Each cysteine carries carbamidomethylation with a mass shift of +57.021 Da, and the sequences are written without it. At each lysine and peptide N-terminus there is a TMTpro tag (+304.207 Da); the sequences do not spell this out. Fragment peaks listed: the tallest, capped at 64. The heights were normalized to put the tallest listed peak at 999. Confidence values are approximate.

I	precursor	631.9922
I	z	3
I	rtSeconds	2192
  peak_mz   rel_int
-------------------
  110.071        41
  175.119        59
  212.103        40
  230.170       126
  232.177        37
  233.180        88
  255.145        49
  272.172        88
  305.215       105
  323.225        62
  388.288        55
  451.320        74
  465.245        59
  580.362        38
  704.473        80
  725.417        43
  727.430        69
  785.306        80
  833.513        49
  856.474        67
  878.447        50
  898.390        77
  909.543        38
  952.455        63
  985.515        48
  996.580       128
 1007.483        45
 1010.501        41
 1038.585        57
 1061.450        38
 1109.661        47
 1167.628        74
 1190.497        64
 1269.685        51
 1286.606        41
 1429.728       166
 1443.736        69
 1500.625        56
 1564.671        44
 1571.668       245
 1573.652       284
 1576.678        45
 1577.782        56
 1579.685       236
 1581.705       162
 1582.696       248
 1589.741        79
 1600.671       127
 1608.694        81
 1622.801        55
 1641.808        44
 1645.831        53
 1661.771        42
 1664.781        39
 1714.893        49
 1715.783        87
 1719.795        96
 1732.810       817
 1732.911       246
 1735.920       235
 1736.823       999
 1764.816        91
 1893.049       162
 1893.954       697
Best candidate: CCCIYEKPR - 0.90
Theoretical neutral mass: 1892.9556 Da
Share of listed intensity explained: 24%
Protein match: E3 ubiquitin-protein ligase PPP1R11 (Ppp1r11, Q6MFY6)
Location: 61-69
Species: Rattus norvegicus
Ions assigned:
1893.954 → precursor
1429.728 → y8
996.580 → y5
305.215 → whole tag
272.172 → y2
704.473 → y3
785.306 → b3
898.390 → b4
1190.497 → b6
465.245 → b1
175.119 → y1
1622.801 → b7
1269.685 → y7
255.145 → y2-NH3
833.513 → y4
1109.661 → y6
1061.450 → b5

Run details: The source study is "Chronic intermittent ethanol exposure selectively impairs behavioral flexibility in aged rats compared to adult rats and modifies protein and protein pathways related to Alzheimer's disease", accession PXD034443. The biological material was derived from Rattus norvegicus. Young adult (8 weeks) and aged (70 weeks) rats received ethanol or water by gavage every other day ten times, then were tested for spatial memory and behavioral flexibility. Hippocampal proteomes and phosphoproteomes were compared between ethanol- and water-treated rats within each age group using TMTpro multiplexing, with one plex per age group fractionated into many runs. Sample conditions: material: hippocampus; time: aged (70 weeks old at start); tmt mix: ethanol gavage and water gavage rats; fraction: 7. enzyme=trypsin. Acquisition instrument: Q Exactive HF.